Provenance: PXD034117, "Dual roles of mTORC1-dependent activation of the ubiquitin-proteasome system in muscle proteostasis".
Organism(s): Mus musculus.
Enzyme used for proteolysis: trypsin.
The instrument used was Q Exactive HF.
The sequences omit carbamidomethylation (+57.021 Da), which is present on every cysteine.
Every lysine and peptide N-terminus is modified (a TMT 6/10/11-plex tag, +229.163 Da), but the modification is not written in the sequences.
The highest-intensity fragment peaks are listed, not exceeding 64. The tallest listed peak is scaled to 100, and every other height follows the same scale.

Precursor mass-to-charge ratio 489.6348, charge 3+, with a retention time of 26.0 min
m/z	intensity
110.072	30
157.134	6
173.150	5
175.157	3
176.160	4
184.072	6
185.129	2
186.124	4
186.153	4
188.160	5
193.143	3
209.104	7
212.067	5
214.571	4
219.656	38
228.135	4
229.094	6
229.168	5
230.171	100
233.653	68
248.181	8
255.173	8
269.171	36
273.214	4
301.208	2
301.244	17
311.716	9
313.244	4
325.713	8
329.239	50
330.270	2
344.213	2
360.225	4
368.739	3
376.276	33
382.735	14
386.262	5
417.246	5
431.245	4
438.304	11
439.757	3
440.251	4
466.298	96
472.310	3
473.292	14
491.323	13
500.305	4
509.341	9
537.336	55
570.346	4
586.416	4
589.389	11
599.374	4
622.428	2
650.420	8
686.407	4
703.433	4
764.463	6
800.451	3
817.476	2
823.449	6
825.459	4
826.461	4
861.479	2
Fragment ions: y1+ +K (376.276), y3+ +VN (589.389), y4+ +N (703.433), y5+ +N (817.476), b1+ +V (329.239), b2+ +H (466.298), b2++ (233.653), b3+ +A (537.336), b3++ (269.171), b4+ +L (650.420), b4++ (325.713), b5+ +N (764.463), b5++ (382.735), b6++ +N (439.757), y2-H2O+ (472.310), y2-NH3+ (473.292), y4-NH3+ (686.407), y5-NH3+ (800.451), b6-NH3+ (861.479), b6-NH3++ (431.245), a1+ (301.244), a2+ (438.304), a3+ (509.341), a4+ (622.428), internal AL-CO (157.134), internal AL (185.129), internal HA (209.104), internal LN (228.135), internal NN (229.094), imm H (110.072), intact tag (230.171)
ID: VHALNNVNK
Confidence in the match: almost certain
Other contenders: nothing close
Chemical formula: C59[13C]8H113N17[15N]2O17
Monoisotopic mass: 1465.8771 Da
Mass error: +3.7 ppm
Explained intensity: 77%
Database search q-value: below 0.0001
Protein: Dystrophin (Dmd, P11531)
Observed mass: 1465.883 Da